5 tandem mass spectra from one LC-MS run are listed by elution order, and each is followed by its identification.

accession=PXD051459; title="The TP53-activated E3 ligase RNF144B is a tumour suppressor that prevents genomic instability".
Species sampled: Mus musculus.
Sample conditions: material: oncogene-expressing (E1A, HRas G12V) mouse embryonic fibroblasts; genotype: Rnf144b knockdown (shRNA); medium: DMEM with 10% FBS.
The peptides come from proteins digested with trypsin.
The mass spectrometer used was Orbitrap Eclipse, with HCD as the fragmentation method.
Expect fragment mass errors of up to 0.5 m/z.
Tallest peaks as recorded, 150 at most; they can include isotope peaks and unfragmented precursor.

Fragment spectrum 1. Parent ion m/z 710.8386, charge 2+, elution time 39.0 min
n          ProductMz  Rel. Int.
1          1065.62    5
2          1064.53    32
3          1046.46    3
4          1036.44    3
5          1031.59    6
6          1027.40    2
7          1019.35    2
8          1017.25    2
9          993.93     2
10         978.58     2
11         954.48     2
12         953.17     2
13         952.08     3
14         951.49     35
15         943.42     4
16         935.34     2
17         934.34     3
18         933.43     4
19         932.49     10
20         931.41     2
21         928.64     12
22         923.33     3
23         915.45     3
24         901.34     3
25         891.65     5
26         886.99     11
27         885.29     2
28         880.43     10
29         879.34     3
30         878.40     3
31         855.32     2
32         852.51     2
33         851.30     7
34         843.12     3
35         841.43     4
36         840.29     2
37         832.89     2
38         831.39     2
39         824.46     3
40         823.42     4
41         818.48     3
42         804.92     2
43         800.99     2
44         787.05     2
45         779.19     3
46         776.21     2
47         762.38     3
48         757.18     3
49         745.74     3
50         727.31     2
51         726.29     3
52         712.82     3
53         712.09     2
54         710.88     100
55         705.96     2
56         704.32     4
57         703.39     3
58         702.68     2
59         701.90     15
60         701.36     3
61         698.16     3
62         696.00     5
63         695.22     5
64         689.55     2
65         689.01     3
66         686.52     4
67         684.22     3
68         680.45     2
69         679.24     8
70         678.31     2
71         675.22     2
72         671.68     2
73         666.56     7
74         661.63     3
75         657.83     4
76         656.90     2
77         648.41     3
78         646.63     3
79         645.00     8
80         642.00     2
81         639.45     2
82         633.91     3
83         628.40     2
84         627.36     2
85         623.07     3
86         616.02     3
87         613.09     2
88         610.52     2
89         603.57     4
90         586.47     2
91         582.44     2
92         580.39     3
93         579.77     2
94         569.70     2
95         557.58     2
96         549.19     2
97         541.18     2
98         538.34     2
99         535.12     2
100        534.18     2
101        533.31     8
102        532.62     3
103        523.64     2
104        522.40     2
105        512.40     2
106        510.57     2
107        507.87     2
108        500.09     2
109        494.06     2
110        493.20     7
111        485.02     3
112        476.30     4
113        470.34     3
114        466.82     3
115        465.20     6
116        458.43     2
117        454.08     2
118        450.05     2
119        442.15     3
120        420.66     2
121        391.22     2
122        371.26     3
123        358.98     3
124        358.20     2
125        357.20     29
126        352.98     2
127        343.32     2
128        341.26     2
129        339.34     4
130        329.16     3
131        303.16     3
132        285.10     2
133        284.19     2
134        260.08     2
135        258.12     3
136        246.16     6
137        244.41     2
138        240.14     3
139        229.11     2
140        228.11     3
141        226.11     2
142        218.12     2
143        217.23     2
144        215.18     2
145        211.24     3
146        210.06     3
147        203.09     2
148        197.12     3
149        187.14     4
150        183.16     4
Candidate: (-17.03)-QDEHSDQQLPLK
Estimated probability: 0.99
Modifications: cyclisation to pyroglutamate on the N-terminus
Share of listed intensity explained: 24%
Organism: Mus musculus
Explained peaks:
b2-NH3 210.06
y3 357.20
y3 M+1 358.20
y4 470.34
b4 493.20
b4 M+1 494.06
b6-NH3 678.31
b6 695.22
prec-H2O++ 701.90
b7 823.42
y7 841.43
y8 928.64
b8 951.49
b9-H2O 1046.46
b9 1064.53

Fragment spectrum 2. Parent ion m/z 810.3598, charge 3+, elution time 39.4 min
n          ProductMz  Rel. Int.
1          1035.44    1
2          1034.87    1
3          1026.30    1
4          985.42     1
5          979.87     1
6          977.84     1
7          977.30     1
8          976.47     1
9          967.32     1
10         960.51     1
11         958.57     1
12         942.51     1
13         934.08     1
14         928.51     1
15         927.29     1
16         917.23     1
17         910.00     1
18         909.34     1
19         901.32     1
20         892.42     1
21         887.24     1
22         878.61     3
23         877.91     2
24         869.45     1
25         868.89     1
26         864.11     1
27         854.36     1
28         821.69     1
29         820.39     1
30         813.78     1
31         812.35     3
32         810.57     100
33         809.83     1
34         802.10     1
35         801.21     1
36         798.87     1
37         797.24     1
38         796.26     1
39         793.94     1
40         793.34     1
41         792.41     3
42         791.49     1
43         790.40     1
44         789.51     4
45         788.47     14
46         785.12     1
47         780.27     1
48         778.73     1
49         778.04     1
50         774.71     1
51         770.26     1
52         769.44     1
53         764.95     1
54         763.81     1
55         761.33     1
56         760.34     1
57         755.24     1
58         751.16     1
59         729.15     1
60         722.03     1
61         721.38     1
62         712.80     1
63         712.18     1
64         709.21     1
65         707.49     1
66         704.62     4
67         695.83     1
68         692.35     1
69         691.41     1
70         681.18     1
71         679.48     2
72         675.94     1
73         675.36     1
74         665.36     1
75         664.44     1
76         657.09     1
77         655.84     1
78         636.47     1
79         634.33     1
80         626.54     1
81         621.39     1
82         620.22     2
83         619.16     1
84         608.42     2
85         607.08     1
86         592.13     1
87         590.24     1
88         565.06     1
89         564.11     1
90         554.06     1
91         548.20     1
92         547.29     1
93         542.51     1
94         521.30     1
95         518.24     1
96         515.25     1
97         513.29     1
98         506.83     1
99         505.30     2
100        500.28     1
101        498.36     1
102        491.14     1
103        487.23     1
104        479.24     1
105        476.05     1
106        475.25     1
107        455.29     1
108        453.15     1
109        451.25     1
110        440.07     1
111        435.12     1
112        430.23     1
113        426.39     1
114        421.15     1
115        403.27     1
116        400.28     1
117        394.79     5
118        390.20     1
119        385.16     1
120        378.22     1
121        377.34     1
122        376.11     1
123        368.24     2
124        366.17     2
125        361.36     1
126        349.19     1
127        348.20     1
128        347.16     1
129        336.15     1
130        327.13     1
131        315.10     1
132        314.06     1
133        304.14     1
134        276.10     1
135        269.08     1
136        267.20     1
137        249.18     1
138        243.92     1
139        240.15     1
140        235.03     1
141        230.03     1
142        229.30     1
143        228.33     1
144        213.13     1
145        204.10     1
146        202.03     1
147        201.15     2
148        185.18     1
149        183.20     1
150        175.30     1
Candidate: TVC(+57.02)DAQPHSMPSC(+57.02)GLPADTQTR
Estimated probability: 0.99
Modifications: carbamidomethylation on C3 and carbamidomethylation on C13
Share of listed intensity explained: 16%
Organism: Mus musculus
Explained peaks:
b2 201.15
y7++ 394.79
y4 505.30
y5 620.22
y5 M+1 621.39
b6 675.36
y6 691.41
y7 788.47
y7 M+1 789.51
y16++ 877.91
y9 958.57
y19++ 1035.44

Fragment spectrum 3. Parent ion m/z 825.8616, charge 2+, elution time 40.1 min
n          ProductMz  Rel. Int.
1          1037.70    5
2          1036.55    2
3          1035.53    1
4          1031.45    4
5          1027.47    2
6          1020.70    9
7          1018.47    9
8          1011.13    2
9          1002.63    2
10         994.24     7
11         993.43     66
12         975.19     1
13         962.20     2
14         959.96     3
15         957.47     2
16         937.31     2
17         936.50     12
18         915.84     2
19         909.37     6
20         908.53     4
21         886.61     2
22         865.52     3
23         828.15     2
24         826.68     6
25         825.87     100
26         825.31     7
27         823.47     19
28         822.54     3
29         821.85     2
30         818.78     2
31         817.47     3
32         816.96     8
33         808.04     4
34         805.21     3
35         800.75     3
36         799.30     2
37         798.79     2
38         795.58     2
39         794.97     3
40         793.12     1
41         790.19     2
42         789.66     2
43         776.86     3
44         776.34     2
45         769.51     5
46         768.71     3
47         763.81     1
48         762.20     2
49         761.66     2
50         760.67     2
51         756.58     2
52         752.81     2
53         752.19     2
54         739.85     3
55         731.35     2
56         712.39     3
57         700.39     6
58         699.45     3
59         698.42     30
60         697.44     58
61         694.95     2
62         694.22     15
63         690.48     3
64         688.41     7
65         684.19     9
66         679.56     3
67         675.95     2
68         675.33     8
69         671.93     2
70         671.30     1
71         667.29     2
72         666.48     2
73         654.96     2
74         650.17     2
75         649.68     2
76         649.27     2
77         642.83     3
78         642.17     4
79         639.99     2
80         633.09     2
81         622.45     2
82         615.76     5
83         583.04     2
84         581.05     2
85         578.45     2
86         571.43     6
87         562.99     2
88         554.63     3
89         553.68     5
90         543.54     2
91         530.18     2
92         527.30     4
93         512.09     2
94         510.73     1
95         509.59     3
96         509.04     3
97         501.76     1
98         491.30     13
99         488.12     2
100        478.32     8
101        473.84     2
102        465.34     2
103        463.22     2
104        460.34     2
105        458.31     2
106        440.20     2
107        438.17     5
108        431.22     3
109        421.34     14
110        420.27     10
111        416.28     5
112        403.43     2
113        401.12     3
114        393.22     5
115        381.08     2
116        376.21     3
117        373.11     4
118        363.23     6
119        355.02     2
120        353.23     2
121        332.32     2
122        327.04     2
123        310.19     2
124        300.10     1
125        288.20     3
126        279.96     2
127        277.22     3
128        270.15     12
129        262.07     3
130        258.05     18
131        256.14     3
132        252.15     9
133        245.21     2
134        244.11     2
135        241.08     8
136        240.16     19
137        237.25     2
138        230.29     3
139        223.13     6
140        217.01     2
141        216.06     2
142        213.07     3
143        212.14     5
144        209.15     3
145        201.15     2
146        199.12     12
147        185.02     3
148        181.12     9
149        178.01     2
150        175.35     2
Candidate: EQPTAMGLESEDTDK
Estimated probability: 0.99
Modifications: none
Share of listed intensity explained: 30%
Organism: Mus musculus
Explained peaks:
b2-H2O 240.16
b2 258.05
y3 363.23
y4 478.32
b5 527.30
y6 694.22
y13++ 697.44
prec-H2O++ 816.96
y7 823.47
y8 936.50
y8 M+1 937.31
b9 957.47
y9 993.43
y9 M+1 994.24

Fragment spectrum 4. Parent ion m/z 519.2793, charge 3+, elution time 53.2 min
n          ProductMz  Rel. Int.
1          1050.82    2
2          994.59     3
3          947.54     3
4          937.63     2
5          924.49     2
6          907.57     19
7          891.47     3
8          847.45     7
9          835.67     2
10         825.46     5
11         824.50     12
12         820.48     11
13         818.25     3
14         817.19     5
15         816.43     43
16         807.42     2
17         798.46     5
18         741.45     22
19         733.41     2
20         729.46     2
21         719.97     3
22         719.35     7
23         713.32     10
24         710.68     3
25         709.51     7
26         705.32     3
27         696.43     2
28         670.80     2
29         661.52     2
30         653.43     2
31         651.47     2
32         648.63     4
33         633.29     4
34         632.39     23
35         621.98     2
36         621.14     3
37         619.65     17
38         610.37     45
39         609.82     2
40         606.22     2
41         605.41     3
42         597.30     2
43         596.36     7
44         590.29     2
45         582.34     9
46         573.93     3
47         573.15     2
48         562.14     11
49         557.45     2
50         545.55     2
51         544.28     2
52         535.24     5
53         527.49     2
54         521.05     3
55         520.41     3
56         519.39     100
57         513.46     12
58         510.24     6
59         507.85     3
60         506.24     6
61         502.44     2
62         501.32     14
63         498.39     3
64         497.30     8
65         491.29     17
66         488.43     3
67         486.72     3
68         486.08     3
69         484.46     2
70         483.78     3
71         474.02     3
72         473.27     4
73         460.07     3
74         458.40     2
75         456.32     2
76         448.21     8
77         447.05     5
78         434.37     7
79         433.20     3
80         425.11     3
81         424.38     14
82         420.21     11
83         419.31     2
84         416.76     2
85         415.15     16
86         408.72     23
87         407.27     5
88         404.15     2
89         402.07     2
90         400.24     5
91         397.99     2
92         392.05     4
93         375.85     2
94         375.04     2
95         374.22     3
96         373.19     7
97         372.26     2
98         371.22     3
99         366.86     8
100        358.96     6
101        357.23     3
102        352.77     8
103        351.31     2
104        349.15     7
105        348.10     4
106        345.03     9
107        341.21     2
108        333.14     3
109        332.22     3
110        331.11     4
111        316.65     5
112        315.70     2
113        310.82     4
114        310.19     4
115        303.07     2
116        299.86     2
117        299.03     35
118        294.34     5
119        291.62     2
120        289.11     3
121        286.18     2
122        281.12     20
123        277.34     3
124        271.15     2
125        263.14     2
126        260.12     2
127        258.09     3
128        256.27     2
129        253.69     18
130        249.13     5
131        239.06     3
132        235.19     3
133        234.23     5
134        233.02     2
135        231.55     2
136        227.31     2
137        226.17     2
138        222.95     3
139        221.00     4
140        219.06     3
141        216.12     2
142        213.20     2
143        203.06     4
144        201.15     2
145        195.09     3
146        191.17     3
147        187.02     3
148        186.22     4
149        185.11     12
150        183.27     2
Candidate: HRPDLLDFQSLSK
Estimated probability: 0.99
Modifications: none
Share of listed intensity explained: 15%
Organism: Mus musculus
Explained peaks:
y2 234.23
b4++ 253.69
b2 294.34
b5++ 310.19
b6++ 366.86
b3-H2O 373.19
b7++ 424.38
y4 434.37
b4 506.24
prec-H2O+++ 513.46
b9++ or y5 562.14
b10-H2O++ 596.36
y6 709.51
y6 M+1 710.68
y7 824.50
y7 M+1 825.46
b7 847.45
y8 937.63
b8 994.59

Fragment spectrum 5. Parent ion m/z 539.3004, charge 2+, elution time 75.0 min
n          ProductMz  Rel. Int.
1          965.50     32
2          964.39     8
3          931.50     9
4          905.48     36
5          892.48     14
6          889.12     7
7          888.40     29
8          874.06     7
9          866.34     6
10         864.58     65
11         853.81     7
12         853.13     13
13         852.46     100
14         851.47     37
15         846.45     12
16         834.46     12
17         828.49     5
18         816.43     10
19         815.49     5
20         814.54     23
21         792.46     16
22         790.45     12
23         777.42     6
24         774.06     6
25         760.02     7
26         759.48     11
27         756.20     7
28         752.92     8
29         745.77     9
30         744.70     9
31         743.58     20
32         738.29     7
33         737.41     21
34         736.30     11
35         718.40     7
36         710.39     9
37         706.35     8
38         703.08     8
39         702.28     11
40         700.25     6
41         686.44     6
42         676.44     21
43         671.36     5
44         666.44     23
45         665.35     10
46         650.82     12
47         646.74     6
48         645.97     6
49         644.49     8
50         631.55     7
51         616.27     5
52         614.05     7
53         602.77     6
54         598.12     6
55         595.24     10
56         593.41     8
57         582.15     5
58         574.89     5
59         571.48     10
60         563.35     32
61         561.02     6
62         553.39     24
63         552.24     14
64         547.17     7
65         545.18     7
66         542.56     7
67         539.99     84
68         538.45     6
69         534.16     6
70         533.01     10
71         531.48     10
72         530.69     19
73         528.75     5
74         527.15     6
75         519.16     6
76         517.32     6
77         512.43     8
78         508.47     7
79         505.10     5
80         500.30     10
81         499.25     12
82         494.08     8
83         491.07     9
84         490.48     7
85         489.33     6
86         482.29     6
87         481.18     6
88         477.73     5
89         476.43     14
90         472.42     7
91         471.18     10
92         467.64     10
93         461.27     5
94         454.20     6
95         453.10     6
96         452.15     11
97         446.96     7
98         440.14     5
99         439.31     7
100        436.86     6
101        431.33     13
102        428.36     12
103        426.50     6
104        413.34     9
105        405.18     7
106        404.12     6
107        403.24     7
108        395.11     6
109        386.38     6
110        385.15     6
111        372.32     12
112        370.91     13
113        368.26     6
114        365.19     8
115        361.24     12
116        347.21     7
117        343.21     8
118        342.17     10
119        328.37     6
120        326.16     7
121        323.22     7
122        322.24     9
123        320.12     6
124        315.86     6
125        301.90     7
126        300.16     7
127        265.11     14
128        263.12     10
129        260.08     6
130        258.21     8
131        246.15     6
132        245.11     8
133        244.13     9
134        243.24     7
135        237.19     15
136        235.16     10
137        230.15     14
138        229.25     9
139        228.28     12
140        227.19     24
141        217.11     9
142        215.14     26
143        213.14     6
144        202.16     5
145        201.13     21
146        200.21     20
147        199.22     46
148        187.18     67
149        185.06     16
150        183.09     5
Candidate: ILDALTEFR
Estimated probability: 0.90
Modifications: none
Share of listed intensity explained: 10%
Organism: Mus musculus
Explained peaks:
a2 199.22
b2 227.19
y2 322.24
b3 342.17
b4 413.34
y4 552.24
y5 665.35
y6-H2O 718.40
y6 736.30
y7 851.47